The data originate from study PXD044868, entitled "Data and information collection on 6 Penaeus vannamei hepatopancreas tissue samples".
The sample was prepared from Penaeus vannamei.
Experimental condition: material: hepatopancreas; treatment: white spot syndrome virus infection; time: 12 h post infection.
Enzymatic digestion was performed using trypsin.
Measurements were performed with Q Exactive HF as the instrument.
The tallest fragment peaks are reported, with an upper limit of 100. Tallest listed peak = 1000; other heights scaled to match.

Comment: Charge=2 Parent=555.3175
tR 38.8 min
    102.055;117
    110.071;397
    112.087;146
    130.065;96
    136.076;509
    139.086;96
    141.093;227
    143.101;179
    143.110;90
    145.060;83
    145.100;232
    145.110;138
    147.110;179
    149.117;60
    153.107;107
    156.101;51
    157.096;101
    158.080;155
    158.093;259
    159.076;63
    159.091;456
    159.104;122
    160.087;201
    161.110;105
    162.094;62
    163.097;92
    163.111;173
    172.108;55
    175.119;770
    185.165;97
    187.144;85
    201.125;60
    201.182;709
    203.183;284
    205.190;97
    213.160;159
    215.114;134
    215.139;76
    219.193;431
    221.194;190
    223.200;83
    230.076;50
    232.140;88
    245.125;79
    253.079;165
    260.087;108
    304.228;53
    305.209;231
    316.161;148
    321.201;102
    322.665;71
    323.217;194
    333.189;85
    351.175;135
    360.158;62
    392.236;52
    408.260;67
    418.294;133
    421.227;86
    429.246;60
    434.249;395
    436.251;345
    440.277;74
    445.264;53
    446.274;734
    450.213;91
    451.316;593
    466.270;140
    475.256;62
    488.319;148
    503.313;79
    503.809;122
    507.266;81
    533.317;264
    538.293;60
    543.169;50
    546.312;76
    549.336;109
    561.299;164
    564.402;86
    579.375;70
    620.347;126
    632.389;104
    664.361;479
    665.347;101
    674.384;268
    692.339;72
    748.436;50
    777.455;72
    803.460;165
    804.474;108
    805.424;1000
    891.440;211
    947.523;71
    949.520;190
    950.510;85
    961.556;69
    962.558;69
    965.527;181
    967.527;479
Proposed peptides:
1. (+304.21)-MLDITGR | confident, 98%
Mods: an iTRAQ 8-plex tag on the N-terminus
Elemental formula: C40[13C]7H84N13[15N]O14S
Calculated monoisotopic mass: 1108.6217 Da
Intensity explained: 23%
Backbone bonds with an ion: 6 of 6
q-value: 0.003
Measured neutral mass: 1108.620 Da
Annotated peaks: 175.119 [y1]; 446.274 [y4]; 664.361 [b3]; 436.251 [b1]; 674.384 [y6]; 158.093 [y1-NH3]; 561.299 [y5]; 316.161 [y3-NH3]; 112.087 [Imm-R-NH3]; 215.114 [y2-NH3]; 549.336 [b2]; 232.140 [y2]; 333.189 [y3]; 546.312 [precursor-H2O²⁺]; 777.455 [b4]; 408.260 [a1]; 429.246 [y4-NH3]